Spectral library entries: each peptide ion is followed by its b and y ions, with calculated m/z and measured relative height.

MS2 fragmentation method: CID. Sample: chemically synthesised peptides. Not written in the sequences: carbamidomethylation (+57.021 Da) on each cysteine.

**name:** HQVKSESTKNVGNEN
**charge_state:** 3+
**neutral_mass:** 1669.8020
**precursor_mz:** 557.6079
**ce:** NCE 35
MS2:
262.103		20 [y2+]
266.125		70 [b2+]
355.185		50 [b6++]
365.193		40 [b3+]
376.146		10 [y3+]
398.701		40 [b7++]
433.168		60 [y4+]
449.225		50 [b8++]
493.288		110 [b4+]
513.272		380 [b9++]
532.236		60 [y5+]
546.252		999 [y10++]
570.294		70 [b10++]
580.320		20 [b5+]
619.828		220 [b11++]
646.279		40 [y6+]
648.339		130 [b12++]
653.815		30 [y12++]
703.350		150 [y13++]
705.360		370 [b13++]
709.363		40 [b6+]
767.379		190 [y14++]
769.882		959 [b14++]
774.374		30 [y7+]
875.422		20 [y8+]
897.442		10 [b8+]
962.454		20 [y9+]

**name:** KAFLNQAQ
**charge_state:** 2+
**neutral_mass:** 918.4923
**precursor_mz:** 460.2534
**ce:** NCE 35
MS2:
147.076		290 [y1+]
200.139		80 [b2+]
218.114		160 [y2+]
346.172		100 [y3+]
347.208		150 [b3+]
351.700		50 [b6++]
387.219		150 [b7++]
573.299		120 [y5+]
574.335		110 [b5+]
702.393		250 [b6+]
720.367		90 [y6+]
773.430		999 [b7+]

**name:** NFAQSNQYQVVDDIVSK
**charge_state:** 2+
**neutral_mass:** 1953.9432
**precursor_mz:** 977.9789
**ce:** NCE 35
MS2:
333.156		350 [b3+]
446.297		110 [y4+]
461.214		90 [b4+]
548.246		110 [b5+]
561.324		250 [y5+]
662.289		80 [b6+]
676.351		909 [y6+]
747.875		50 [y13++]
775.420		999 [y7+]
790.348		150 [b7+]
847.423		689 [y15++]
874.488		669 [y8+]
920.957		110 [y16++]
953.411		290 [b8+]
1002.547		659 [y9+]
1081.470		230 [b9+]
1165.610		849 [y10+]
1180.538		310 [b10+]
1279.607		380 [b11+]
1293.668		310 [y11+]
1394.634		160 [b12+]
1407.711		460 [y12+]
1494.743		779 [y13+]
1509.661		130 [b13+]
1622.745		370 [b14+]
1693.839		90 [y15+]
1721.813		290 [b15+]
1808.845		20 [b16+]

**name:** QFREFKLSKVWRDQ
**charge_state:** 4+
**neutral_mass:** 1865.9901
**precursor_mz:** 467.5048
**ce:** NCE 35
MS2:
147.076		30 [y1+]
216.621		20 [b3++]
276.134		20 [b2+]
302.646		10 [y4++]
344.526		20 [y8+++]
346.191		10 [b8+++]
352.180		140 [y5++]
354.677		10 [b5++]
387.224		40 [y9+++]
416.227		360 [y6++]
418.204		70 [y3+]
418.724		30 [b6++]
421.912		40 [b10+++]
432.235		30 [b3+]
436.247		999 [y10+++]
459.743		30 [y7++]
516.285		200 [y8++]
518.782		30 [b8++]
531.295		40 [y12+++]
535.972		30 [b12+++]
561.278		160 [b4+]
574.314		370 [b13+++]
580.333		80 [y9++]
582.830		80 [b9++]
604.284		310 [y4+]
653.867		10 [y10++]
703.352		80 [y5+]
708.346		10 [b5+]

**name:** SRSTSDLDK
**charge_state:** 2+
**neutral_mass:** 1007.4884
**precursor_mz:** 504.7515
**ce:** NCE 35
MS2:
147.113		50 [y1+]
244.140		60 [b2+]
245.629		20 [y4++]
260.130		70 [b5++]
262.140		150 [y2+]
331.172		40 [b3+]
374.185		10 [b7++]
375.224		569 [y3+]
431.699		20 [b8++]
432.220		30 [b4+]
461.235		10 [y8++]
490.251		80 [y4+]
519.252		30 [b5+]
577.283		20 [y5+]
634.279		999 [b6+]
678.330		30 [y6+]
747.363		270 [b7+]
765.362		120 [y7+]
862.390		649 [b8+]

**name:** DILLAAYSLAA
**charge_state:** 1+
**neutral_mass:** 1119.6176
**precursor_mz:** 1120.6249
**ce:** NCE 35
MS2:
597.361		30 [b6+]
760.424		110 [b7+]
779.430		330 [y8+]
847.456		100 [b8+]
960.540		260 [b9+]
1031.577		999 [b10+]

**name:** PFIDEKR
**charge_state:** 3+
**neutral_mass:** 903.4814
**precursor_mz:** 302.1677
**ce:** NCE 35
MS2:
152.111		18 [y2++]
175.119		125 [y1+]
216.632		999 [y3++]
245.128		71 [b2+]
330.687		54 [y5++]
358.213		18 [b3+]
404.222		161 [y6++]
473.239		874 [b4+]